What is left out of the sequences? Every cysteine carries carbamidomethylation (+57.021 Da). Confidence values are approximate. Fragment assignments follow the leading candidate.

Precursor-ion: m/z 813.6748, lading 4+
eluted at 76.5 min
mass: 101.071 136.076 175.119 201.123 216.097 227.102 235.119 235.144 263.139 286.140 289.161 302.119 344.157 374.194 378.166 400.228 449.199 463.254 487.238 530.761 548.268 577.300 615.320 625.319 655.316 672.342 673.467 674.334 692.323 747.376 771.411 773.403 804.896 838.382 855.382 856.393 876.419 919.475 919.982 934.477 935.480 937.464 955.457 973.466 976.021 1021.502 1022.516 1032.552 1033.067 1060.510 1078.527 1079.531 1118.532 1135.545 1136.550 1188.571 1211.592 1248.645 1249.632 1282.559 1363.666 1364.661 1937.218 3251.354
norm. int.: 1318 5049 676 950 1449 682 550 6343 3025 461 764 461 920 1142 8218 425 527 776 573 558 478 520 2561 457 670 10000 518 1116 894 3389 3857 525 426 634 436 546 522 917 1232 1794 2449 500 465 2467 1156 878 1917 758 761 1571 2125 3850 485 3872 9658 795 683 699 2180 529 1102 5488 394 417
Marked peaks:
175.119: y1 +R
400.228: y4 +GPA
747.376: y7 +PSY
374.194: y7++
876.419: y8 +E
973.466: y9 +P
487.238: y9++
1060.510: y10 +S
530.761: y10++
1188.571: y11 +Q
216.097: b2 +SQ
344.157: b3 +Q
919.475: b18++
976.021: b19++ +L
1032.552: b20++ +L
955.457: y9-H2O
101.071: Q immonium
136.076: Y immonium
919.982: b18++ M+1
Candidate peptides:
  SQQLTVSAAQKPRPSSGNLLQSPEPSYGPAR | strong
Modified residues: none | Formula: C139H227N43O47 | Calculated mass: 3250.6695 Da | Bonds covered: 11 of 30 | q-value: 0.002 | Protein: Ras/Rap GTPase-activating protein SynGAP (Syngap1, F6SEU4) | Protein positions: 1070-1100 | Measured neutral mass: 3250.670 Da | Order not shown by the fragments: S1-Q2, L4-N18, P25-Y27, G28-A30

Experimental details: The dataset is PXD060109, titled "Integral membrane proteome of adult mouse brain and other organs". Organism(s): Mus musculus. Recorded for this sample: genotype: wild type; material: forebrain; extract: integral membrane fraction (carbonate-extracted); time: adult. Digestion of the proteins employed trypsin.